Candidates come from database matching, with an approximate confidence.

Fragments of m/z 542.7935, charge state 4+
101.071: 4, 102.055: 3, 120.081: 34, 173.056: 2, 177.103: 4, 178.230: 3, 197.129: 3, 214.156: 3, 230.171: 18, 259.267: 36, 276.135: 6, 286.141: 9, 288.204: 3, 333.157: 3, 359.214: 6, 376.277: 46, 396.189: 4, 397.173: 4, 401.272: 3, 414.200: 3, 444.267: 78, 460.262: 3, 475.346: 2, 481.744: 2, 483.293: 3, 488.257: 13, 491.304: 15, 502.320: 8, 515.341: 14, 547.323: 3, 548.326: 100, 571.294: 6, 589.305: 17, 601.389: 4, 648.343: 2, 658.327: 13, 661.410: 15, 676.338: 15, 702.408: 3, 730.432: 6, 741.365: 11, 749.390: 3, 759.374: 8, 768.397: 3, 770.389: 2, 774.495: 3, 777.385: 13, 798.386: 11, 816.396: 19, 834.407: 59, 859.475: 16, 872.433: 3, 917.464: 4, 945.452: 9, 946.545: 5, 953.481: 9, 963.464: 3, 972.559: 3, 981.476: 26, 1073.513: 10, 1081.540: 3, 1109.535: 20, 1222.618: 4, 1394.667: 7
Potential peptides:
- [TMT6plex]-EETSTGFQLGDLIGDK[TMT6plex]: 0.99
Modifications: a TMT 6/10/11-plex tag on the N-terminus and a TMT 6/10/11-plex tag on K16
Calculated monoisotopic mass: 2167.1414 Da
Error: +1.6 ppm
Bond coverage: 14 of 15
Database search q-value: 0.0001
Measured neutral mass: 2167.145 Da
Stretches of unproven order: G10-D11
Annotation: 376.277 [y1 +K[TMT6plex]]; 491.304 [y2 +D]; 548.326 [y3 +G]; 661.410 [y4 +I]; 774.495 [y5 +L]; 946.545 [y7 +GD]; 359.214 [b1 +[TMT6plex]-E]; 488.257 [b2 +E]; 589.305 [b3 +T]; 676.338 [b4 +S]; 777.385 [b5 +T]; 834.407 [b6 +G]; 981.476 [b7 +F]; 1109.535 [b8 +Q]; 1222.618 [b9 +L]; 1394.667 [b11 +GD]; 571.294 [b3-18]; 658.327 [b4-18]; 759.374 [b5-18]; 816.396 [b6-18]; 963.464 [b7-18]; 460.262 [a2]; 648.343 [a4]; 749.390 [a5]; 953.481 [a7]; 1081.540 [a8]; 173.056 [GD internal]; 276.135 [FQ internal]; 286.141 [LGD internal]; 333.157 [GFQ internal]; 414.200 [QLGD internal]; 101.071 [imm(Q)]; 102.055 [imm(E)]; 120.081 [imm(F)]; 230.171 [tag ion]

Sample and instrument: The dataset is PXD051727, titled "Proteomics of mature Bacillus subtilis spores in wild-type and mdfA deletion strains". Derived from Bacillus subtilis PY79. Sample conditions: strain: PY79; material: mature spores; extract: high pH reversed-phase peptide fraction; fraction: 3. The enzyme used for digestion was trypsin. Spectra from Orbitrap Fusion.